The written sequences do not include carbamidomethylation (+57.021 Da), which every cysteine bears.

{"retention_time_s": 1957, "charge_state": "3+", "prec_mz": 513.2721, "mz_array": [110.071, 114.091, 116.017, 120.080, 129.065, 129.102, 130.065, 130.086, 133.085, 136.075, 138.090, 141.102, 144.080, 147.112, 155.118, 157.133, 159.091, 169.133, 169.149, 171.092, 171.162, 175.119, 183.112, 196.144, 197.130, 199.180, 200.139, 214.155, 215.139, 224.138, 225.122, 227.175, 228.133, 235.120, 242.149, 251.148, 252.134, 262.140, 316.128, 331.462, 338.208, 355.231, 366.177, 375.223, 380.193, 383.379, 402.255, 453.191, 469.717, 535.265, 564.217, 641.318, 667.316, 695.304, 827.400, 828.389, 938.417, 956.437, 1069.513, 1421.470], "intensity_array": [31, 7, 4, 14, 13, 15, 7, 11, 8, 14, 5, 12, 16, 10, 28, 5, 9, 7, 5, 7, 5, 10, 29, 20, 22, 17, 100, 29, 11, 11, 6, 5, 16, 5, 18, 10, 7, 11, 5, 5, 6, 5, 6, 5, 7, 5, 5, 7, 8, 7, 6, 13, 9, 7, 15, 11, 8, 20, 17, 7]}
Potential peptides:
  NIQIIEWEHLDK (0.99)
Formula: C70H108N18O21 | Calculated mass: 1536.7936 Da | Precursor mass error: +0.5 ppm | Intensity explained: 42% | Cleavages seen: 8 of 11 | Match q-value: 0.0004 | Protein: Solute carrier family 25 member 44 (Slc25a44, Q8BGF9) | Protein positions: 6-17
Fragment ions: 147.112 (y1); 262.140 (y2); 375.223 (y3); 641.318 (y5); 827.400 (y6); 956.437 (y7); 1069.513 (y8); 535.265 (y8++); 228.133 (b2); 129.102 (y1-H2O); 130.086 (y1-NH3); 938.417 (y7-H2O); 469.717 (y7-H2O++); 200.139 (a2); 355.231 (int IQI); 366.177 (int HLD); 380.193 (int EHL); 110.071 (H immonium); 159.091 (W immonium)

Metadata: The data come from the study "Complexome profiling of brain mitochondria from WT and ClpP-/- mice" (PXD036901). The sample derives from Mus musculus. Sample conditions: run type: fraction series; material: brain mitochondria; genotype: Clpp knockout; extract: digitonin-solubilised mitochondrial complexes. The proteins were cleaved with trypsin. The fragmentation method was HCD, and the measurements were made on Q Exactive.